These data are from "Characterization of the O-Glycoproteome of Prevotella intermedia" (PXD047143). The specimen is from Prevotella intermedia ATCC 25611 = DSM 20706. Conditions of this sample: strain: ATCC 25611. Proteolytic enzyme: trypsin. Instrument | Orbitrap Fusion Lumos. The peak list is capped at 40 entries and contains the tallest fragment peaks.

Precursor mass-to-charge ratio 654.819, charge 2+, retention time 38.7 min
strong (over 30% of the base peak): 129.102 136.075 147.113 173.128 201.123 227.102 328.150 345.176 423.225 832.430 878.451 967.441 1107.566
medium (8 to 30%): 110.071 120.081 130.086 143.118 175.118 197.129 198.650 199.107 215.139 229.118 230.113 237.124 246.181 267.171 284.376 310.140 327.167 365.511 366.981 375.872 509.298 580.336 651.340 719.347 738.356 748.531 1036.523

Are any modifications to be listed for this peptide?
Negative.

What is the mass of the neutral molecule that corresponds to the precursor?
That works out to 1307.623 Da: (m/z − 1.00728) × 2.

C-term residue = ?
Residue: lysine (K).

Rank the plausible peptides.
EVIDNSIDEFK
Chance of being right: 0.99

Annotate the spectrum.
y(1) 147.113, y(3) 423.225, y(5) 651.340, y(6) 738.356, y(8) 967.441, b(2) 229.118, y(1)-H2O 129.102, y(1)-NH3 130.086, a(2) 201.123, immonium F 120.081

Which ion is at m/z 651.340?
Peak m/z 651.340 -> y(5): the last 5 residues (IDEFK), charge 1+.

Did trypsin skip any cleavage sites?
The peptide contains none.